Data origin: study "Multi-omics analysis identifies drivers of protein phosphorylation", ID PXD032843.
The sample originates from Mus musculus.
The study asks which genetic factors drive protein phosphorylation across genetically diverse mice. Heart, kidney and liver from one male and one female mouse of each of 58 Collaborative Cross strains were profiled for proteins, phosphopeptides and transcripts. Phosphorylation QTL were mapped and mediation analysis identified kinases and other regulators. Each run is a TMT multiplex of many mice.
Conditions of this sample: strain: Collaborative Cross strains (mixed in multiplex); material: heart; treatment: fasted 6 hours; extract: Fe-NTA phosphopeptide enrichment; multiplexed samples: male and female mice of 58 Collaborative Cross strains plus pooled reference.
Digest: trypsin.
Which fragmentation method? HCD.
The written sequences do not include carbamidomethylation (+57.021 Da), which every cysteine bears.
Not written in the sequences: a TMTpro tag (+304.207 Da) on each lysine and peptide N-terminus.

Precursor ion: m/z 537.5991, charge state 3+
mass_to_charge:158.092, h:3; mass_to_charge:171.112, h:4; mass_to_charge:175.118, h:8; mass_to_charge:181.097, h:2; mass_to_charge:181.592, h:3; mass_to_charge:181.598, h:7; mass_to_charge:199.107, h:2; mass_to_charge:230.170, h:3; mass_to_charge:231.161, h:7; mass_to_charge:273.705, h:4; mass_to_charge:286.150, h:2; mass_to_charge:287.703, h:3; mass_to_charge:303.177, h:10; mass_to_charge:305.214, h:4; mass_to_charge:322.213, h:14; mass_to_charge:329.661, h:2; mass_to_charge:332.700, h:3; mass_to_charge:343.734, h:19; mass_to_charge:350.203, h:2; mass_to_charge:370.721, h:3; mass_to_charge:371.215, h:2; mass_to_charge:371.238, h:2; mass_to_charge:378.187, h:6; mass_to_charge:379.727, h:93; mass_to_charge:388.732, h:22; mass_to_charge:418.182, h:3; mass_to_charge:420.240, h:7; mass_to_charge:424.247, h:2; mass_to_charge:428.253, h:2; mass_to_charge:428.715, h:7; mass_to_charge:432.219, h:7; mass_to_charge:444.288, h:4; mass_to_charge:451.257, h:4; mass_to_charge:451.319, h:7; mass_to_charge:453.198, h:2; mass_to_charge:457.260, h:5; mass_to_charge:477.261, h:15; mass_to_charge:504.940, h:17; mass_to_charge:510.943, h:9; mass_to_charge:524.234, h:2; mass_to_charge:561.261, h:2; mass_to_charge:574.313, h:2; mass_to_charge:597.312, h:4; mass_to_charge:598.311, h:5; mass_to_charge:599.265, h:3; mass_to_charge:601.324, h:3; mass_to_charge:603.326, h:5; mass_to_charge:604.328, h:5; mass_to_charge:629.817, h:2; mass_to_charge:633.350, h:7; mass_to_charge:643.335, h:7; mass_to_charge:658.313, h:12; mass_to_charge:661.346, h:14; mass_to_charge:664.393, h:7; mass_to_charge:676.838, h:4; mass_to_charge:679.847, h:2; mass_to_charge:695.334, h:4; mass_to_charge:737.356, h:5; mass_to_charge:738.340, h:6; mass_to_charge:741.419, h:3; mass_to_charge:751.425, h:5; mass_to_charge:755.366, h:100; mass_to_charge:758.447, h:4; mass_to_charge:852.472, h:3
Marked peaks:
y1+ +R 175.118
y3+ +AG 303.177
y4+ +E 432.219
y5+ +E 561.261
y6+ +P 658.313
y6++ 329.661
y7+ +P 755.366
y7++ 378.187
b1++ +R 231.161
b2++ +L 287.703
b4++ +S(+79.97)D 428.715
y1-NH3+ 158.092
y3-NH3+ 286.150
y7-H2O+ 737.356
y7-NH3+ 738.340
b3-H3PO4++ 322.213
b4-H3PO4+ 758.447
b4-H3PO4++ 379.727
b5-H3PO4++ 428.253
precursor-H3PO4+++ 504.940
int. PPEE 453.198
int. PPEEA 524.234
cleaved tag 305.214
Best hit: RLS(+79.97)DPPEEAGR (prob. 0.99)
Monoisotopic mass: 1609.7786 Da
Error: -1.9 ppm
Intensity explained: 59%
Bonds covered: 8 of 10
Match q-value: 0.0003
Precursor neutral mass: 1609.775 Da
Order not fixed by the main ion series: S3-D4, A9-G10